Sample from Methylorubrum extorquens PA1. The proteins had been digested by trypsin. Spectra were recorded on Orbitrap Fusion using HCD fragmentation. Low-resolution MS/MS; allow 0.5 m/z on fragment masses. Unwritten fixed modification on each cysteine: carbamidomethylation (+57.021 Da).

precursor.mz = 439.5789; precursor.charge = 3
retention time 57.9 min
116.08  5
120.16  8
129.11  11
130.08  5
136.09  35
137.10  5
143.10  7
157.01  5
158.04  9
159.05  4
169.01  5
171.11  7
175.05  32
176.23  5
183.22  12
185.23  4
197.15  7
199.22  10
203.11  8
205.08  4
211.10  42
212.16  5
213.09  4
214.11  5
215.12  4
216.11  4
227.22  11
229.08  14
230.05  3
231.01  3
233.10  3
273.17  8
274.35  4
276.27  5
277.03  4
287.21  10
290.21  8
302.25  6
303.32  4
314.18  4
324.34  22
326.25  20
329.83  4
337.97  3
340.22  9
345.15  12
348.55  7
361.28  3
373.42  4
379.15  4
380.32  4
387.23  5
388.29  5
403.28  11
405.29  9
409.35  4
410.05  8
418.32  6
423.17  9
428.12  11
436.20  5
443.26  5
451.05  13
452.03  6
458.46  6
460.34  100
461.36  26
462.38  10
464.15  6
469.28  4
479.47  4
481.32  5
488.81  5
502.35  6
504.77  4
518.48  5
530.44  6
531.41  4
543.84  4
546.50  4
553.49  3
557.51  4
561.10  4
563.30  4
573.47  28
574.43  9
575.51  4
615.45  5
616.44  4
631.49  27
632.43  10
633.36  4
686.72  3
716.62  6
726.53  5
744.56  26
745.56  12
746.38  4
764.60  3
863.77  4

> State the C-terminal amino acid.
The residue is arginine (R).

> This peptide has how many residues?
Its length is 11 residues.

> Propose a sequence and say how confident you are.
KFEPELLGIDR
Estimated probability: 99%

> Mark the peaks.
{"imm(F)": 120.16, "y1": 175.05, "y2-NH3": 273.17, "b2": 276.27, "y5++": 287.21, "y2": 290.21, "y3": 403.28, "b3": 405.29, "y4": 460.34, "y4 M+1": 461.36, "b4": 502.35, "y5": 573.47, "y5 M+1": 574.43, "b5": 631.49, "b5 M+1": 632.43, "b6": 744.56, "b6 M+1": 745.56}

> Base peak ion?
m/z 460.34, ion y4, the last 4 residues (GIDR), charge 1+.